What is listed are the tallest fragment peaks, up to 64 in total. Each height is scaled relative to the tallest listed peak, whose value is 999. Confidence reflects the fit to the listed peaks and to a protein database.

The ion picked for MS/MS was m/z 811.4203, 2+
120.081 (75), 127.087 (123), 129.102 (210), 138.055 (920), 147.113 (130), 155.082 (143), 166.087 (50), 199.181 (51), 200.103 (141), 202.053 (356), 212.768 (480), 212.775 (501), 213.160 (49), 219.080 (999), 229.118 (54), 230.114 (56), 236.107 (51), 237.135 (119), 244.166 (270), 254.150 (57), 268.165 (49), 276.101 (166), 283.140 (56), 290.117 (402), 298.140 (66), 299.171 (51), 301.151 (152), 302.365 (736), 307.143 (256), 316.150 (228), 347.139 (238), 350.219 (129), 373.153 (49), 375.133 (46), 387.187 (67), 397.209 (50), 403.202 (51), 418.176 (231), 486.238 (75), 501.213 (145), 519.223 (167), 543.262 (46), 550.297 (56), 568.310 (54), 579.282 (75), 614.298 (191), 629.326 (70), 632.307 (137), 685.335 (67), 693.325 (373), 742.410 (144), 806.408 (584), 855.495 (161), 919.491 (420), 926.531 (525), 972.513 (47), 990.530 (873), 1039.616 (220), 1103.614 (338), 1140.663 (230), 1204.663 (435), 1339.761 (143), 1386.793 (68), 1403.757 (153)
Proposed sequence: AM(+15.99)AQTIAIINSM(+15.99)TPK (confidence 0.99)
Modified residues: oxidation on M2 and oxidation on M12; Chemical formula: C68H120N18O23S2; Calculated mass: 1620.8215 Da; Precursor mass error: +2.8 ppm; Explained intensity: 63%; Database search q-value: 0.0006; Source protein: Signal recognition particle protein (ffh, A0AAP3HFS4); Observed mass: 1620.826 Da
Interpreted peaks:
- b2+, 219.080
- y9+, 990.530
- y7+, 806.408
- y9-CH4SO+, 926.531
- y11+, 1204.663
- y8+, 919.491
- b3+, 290.117
- y6+, 693.325
- y10+, 1103.614
- y2+, 244.166
- internal-M(+15.99)AQ, 347.139
- b4+, 418.176
- y11-CH4SO+, 1140.663
- y10-CH4SO+, 1039.616
- y1-H2O+, 129.102
- b6-H2O+, 614.298
- b5+, 519.223
- y8-CH4SO+, 855.495
- y13+, 1403.757
- internal-AQT, 301.151
- b5-H2O+, 501.213
- y7-CH4SO+, 742.410
- y13-CH4SO+, 1339.761
- b2-CH4SO+, 155.082
- internal-AQ, 200.103
- b6+, 632.307
- y1+, 147.113
- y5+, 579.282
- y6-CH4SO+, 629.326
- b7-H2O+, 685.335
- internal-QT, 230.114
- internal-AQT-H2O, 283.140
- b6-CH4SO+, 568.310
- y9-H2O+, 972.513

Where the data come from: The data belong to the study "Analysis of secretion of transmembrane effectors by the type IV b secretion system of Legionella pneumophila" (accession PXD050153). Species of origin: Legionella pneumophila. enzyme=trypsin. Fragmentation: HCD; instrument: Q Exactive.